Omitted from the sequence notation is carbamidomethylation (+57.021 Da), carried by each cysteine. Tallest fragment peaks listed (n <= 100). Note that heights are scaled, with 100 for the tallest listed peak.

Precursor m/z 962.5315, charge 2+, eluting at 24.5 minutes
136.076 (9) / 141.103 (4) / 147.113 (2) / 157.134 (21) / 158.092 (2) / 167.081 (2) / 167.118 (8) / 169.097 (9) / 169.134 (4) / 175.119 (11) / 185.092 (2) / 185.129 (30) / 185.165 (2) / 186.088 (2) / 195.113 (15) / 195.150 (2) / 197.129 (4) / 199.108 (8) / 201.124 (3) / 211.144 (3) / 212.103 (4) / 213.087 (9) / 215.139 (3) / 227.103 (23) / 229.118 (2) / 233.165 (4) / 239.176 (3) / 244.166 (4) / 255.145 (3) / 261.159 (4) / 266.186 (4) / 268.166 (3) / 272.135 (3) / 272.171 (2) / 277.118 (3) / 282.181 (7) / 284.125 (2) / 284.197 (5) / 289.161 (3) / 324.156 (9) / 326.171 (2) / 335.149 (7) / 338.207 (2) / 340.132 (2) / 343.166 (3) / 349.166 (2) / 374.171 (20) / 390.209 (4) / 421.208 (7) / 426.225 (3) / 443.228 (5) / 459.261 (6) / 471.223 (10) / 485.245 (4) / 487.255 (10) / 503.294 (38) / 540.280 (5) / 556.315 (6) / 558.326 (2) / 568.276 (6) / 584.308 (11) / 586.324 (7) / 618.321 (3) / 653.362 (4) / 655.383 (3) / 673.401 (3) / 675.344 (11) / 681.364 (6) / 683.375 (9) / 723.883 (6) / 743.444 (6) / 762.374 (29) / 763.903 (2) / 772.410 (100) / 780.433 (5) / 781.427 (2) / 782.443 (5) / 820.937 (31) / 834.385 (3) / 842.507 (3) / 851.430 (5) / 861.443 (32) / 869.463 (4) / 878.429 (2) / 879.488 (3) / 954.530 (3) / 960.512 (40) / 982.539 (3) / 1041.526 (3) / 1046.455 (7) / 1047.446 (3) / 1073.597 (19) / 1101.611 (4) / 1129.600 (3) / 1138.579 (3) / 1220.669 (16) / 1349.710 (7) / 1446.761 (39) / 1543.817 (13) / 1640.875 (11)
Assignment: ALVPPPEFIVVSGDLTNR
P(correct): 99%
Competing matches: none close
PTMs: none | Elemental formula: C88H142N22O26 | Matched intensity: 76% | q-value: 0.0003 | Precursor neutral mass: 1923.048 Da | Order taken from the database: A1-L2
Interpreted peaks: 157.134 is a2 | 158.092 is y1-NH3 | 167.118 is b2-H2O | 169.134 is internal VP-CO | 175.119 is y1 | 185.129 is b2 | 195.113 is internal PP | 197.129 is internal VP | 199.108 is internal PE-CO | 201.124 is internal DL-CO | 215.139 is internal LT | 227.103 is internal PE | 229.118 is internal DL | 233.165 is internal FI-CO | 261.159 is internal FI | 266.186 is b3-H2O | 272.135 is y2-NH3 | 277.118 is internal EF | 284.197 is b3 | 289.161 is y2 | 324.156 is internal PPE | 374.171 is internal PEF | 390.209 is y3 | 421.208 is internal PPPE | 471.223 is internal PPEF | 487.255 is internal PEFI | 503.294 is y4 | 568.276 is internal PPPEF | 584.308 is internal PPEFI | 586.324 is internal PEFIV | 618.321 is y5 | 675.344 is y6 | 681.364 is internal PPPEFI | 683.375 is internal PPEFIV | 723.883 is y13++ | 762.374 is y7 | 763.903 is y14-NH3++ | 772.410 is y14++ | 820.937 is y15++ | 861.443 is y8 | 960.512 is y9 | 1073.597 is y10 | 1220.669 is y11 | 1349.710 is y12 | 1446.761 is y13 | 1543.817 is y14 | 1640.875 is y15

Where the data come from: The protein sample was treated with trypsin for digestion. Recorded with HCD fragmentation (instrument: Q Exactive).